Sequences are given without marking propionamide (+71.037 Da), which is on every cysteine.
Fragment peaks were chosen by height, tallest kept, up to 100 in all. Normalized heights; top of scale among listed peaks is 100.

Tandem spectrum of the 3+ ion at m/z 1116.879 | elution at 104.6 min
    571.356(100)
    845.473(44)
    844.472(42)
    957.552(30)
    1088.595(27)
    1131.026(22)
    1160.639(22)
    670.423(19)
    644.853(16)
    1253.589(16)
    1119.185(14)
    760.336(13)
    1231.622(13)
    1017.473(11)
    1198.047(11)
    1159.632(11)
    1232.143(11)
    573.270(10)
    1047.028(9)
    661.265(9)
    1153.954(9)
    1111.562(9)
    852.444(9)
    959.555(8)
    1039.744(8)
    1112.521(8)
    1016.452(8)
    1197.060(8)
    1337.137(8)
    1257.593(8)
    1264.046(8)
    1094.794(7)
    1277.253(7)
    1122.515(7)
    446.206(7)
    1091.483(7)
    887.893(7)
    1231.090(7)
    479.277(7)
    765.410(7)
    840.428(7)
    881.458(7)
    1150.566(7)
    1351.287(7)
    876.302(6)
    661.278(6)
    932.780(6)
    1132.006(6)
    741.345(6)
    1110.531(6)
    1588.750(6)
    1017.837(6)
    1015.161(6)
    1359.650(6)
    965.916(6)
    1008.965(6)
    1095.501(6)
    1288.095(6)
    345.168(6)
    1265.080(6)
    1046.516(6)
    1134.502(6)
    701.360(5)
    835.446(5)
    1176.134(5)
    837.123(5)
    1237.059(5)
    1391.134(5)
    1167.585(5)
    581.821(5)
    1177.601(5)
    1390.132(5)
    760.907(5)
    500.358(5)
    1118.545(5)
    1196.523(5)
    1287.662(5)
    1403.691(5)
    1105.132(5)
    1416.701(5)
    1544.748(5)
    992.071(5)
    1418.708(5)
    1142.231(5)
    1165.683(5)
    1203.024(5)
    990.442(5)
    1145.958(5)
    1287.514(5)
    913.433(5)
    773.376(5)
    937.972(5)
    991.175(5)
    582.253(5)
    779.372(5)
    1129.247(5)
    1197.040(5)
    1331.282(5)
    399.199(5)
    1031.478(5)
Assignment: DLTSEDVQQLQSMLGCELQAMLCVPVISR
Chance of being right: 0.90
Modifications: only the fixed ones; Matched intensity: 36%; Backbone bonds with an ion: 12 of 28; Protein: cGMP-dependent 3',5'-cyclic phosphodiesterase (PDE2A, O00408); Taxon: Homo sapiens
Peak assignments: 571.36 [y5+], 670.42 [y6+], 844.47 [y7+], 957.55 [y8+], 479.28 [y8++], 1088.60 [y9+], 1159.63 [y10+], 765.41 [y13++], 1046.52 [y18++], 661.27 [b6+], 760.34 [b7+], 1016.45 [b9+], 1257.59 [b11+], 1588.75 [b14+], 845.47 [y7+ 13C]

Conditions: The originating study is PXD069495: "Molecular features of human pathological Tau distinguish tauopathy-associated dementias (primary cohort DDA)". Species sampled: Homo sapiens. Peptides were produced with trypsin as the protease. Mass spectrometer: timsTOF Pro.